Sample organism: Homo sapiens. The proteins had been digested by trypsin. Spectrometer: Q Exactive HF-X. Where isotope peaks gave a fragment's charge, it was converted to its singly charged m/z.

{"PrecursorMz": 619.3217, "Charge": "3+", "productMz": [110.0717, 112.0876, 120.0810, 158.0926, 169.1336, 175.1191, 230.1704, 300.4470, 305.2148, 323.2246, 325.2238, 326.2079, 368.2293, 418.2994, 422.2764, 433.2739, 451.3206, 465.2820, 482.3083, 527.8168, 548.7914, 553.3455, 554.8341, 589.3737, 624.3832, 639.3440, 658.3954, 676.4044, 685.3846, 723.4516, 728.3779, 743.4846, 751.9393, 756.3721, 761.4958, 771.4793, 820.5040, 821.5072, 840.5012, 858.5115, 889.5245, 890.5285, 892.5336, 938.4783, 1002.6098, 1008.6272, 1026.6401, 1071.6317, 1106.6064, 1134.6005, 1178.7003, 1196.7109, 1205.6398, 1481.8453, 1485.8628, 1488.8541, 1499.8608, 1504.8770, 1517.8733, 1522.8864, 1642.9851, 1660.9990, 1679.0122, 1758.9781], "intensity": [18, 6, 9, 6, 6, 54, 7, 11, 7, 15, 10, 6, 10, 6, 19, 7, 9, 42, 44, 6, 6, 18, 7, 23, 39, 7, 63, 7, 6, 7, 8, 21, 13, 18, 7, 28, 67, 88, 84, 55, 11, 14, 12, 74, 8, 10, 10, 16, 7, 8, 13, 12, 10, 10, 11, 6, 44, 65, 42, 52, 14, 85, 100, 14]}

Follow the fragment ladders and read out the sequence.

The precursor, m/z 619.3217 with charge state 3+, has neutral mass 1854.943 Da.

From the C-terminus, the y series, with water plus one proton (19.018) as its origin:
y1 175.1191: +156.1013 = R
y? 482.3083: +307.1892 = residues not identified by this step
y? 553.3455: +71.0372 = A
y? 624.3832: +71.0377 = A
y? 723.4516: +99.0684 = V
y? 820.5040: +97.0524 = P
From the last y ion up to MH+: 1035.45 = residues not identified by this step

The b-ion series, read from the N-terminus, with a start of 1.007 (one proton):
b1 433.2739: +432.2666 = Q with the terminal +304.21
b2 589.3737: +156.0998 = R
b3 756.3721: +166.9984 = S(+79.97)

From b 756.3721, y 820.5040 and the neutral mass: 280.08 = residues not identified by this step

The steps fix (tmtpro)-QRS(ph)(280.08 Da)PVAA(307.1892 Da)R, where a mass stands for residues that they leave open.

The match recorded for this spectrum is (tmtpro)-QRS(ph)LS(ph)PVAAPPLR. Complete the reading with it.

280.08 Da is LS(ph), whose residues add up to 280.082.
307.1892 Da is PPL, whose residues add up to 307.190.
Peptide mass: 1854.944 Da (calculated).

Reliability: firm
What each peak is: [(175.12, "y1"), (482.31, "y4"), (553.35, "y5"), (624.38, "y6"), (723.45, "y7"), (820.50, "y8"), (433.27, "b1"), (589.37, "b2"), (756.37, "b3"), (158.09, "y1-NH3"), (368.23, "y3-NH3"), (465.28, "y4-NH3"), (889.52, "y9-H3PO4"), (1002.61, "y10-H3PO4"), (658.40, "b3-H3PO4"), (771.48, "b4-H3PO4"), (938.48, "b5-H3PO4"), (1134.60, "b7-H3PO4"), (1205.64, "b8-H3PO4"), (728.38, "a3"), (112.09, "imm. R-NH3"), (305.21, "cleaved tag")]